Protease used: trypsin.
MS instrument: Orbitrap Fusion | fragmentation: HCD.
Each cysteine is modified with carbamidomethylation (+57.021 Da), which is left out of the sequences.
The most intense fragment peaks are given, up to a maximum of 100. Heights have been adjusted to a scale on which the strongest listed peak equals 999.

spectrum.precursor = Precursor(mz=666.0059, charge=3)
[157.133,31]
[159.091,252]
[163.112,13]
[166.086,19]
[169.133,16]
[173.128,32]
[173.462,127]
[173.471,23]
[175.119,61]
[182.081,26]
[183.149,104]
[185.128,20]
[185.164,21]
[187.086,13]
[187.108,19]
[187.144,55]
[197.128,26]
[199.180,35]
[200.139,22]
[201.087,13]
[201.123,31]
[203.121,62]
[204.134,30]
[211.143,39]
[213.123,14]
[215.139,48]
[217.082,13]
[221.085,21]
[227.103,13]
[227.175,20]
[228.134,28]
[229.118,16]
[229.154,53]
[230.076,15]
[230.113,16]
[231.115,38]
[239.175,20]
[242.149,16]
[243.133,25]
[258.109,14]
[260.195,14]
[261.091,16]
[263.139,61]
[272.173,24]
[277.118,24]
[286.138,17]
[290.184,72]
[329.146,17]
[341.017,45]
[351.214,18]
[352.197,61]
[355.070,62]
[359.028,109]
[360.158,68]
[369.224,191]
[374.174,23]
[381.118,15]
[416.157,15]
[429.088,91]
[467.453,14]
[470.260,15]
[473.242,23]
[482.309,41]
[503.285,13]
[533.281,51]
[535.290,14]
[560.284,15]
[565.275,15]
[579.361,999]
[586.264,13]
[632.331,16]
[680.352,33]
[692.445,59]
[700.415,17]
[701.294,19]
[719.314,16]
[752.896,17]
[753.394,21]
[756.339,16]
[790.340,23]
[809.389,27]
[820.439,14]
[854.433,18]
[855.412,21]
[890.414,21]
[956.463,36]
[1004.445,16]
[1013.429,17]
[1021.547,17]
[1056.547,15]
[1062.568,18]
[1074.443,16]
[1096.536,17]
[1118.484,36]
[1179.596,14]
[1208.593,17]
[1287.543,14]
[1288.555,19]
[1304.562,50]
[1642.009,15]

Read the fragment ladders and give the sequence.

The neutral mass of the precursor (m/z 666.0059, 3+) is 1994.996 Da.

y series, read from the C-terminus, starting from water plus a proton (19.018):
y1 175.119: +156.101 = R
y2 272.173: +97.054 = P
y3 369.224: +97.051 = P
y4 482.309: +113.085 = L/I
y5 579.361: +97.052 = P
y6 692.445: +113.084 = L/I
From the end of the y ladder to the whole peptide (MH+): 1303.56 = an open gap

Reading from the N-terminal end, the b series starts at a proton (1.007):
b2 231.115: +230.108 = a gap (could be E + T, or M + V, in either order)
b3 360.158: +129.043 = E
b4 473.242: +113.084 = L/I
b6 719.314: +246.072 = a gap (could be D + M, in either order)
b7 790.340: +71.026 = A
b9 1004.445: +214.105 = a gap (could be D + V, in either order)
b10 1118.484: +114.039 = N
b11 1304.562: +186.078 = W

That gives [230.108 Da]EL[246.072 Da]A[214.105 Da]NWLPLPPR; these steps do not settle the rest. L stands for leucine or isoleucine, which have the same mass.

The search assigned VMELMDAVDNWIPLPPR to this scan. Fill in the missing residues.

230.108 = VM (calculated 230.109)
246.072 = MD (calculated 246.067)
214.105 = VD (calculated 214.095)
Total: 1994.996 Da calculated, 1994.996 Da from the precursor.

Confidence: confident, 99%
Identified fragments: Imm-W 159.091, y(1)+ 175.119, IP-CO internal 183.149, a(2)+ 203.121, IP internal 211.143, EL-CO internal 215.139, DN internal 230.076, b(2)+ 231.115, EL internal 243.133, ME internal 261.091, y(2)+ 272.173, DAV internal 286.138, y(5)++ 290.184, VDN internal 329.146, y(3)-H2O+ 351.214, y(3)-NH3+ 352.197, b(3)+ 360.158, y(3)+ 369.224, MEL internal 374.174, DNW internal 416.157, b(4)+ 473.242, y(4)+ 482.309, y(5)+ 579.361, y(6)+ 692.445, b(6)-H2O+ 701.294, b(6)+ 719.314, b(7)+ 790.340, b(9)+ 1004.445, b(10)+ 1118.484, b(11)-NH3+ 1287.543, b(11)-NH3+ isotope 1288.555, b(11)+ 1304.562